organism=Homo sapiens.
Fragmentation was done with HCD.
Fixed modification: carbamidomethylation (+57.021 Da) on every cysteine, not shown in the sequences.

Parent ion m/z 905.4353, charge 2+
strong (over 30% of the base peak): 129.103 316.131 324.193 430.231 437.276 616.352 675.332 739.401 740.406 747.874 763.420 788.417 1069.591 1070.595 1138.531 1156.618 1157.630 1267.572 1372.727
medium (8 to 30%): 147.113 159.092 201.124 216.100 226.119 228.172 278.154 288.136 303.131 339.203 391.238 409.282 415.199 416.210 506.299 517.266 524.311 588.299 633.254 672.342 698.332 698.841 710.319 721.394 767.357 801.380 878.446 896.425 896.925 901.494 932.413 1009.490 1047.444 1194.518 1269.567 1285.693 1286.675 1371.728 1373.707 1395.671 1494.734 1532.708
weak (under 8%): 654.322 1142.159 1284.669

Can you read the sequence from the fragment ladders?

The 2+ precursor ion, m/z 905.4353, has neutral mass 1808.856 Da.

y series, read from the C-terminus, starting from water plus a proton (19.018):
y1 147.113: +128.095 = K
y2 278.154: +131.041 = M
y3 391.238: +113.084 = L/I
y5 616.352: +225.114 = a gap, perhaps P + Q
y6 763.420: +147.068 = F
y7 878.446: +115.026 = D
y8 1009.490: +131.044 = M
y9 1138.531: +129.041 = E
y10 1267.572: +129.041 = E
y11 1395.671: +128.099 = K
y12 1494.734: +99.063 = V
Whole peptide (MH+) minus the last y ion: 315.13 = a gap, perhaps E + W

b ladder, read from the N-terminal end, beginning with a proton (1.007):
b2 316.131: +315.124 = a gap, perhaps E + W
b3 415.199: +99.068 = V
b5 672.342: +257.143 = a gap, perhaps E + K, or R + T
b6 801.380: +129.038 = E
b7 932.413: +131.033 = M
b8 1047.444: +115.031 = D
b9 1194.518: +147.074 = F
b 1532.708: +338.190 = a gap, not read here
From the final b ion to the whole peptide (MH+ minus water): 259.14 = a gap, perhaps K + M

That gives (315.124 Da)VKEEMDF(225.114 Da)LMK; these steps do not settle the rest. Mass does not tell L from I, so L stands for either.

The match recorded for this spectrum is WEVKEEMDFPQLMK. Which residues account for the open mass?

- WE: calculated 315.122, observed 315.124
- PQ: calculated 225.111, observed 225.114
The peptide's calculated mass is 1808.848 Da.

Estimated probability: 0.99
Assignments:
y1-H2O+ 129.103
y1+ 147.113
Imm-W 159.092
internal PQ 226.119
internal VK 228.172
y2+ 278.154
a2+ 288.136
b2+ 316.131
internal PQL 339.203
y3+ 391.238
b3+ 415.199
y5+ 616.352
b5-H2O+ 654.322
b5+ 672.342
y11++ 698.332
b11++ 710.319
y12++ 747.874
y6+ 763.420
b6+ 801.380
y7+ 878.446
parent-H2O++ 896.425
parent-NH3++ 896.925
b7+ 932.413
y8+ 1009.490
b8+ 1047.444
y9+ 1138.531
b9+ 1194.518
y10+ 1267.572
y11+ 1395.671
y12+ 1494.734
b12+ 1532.708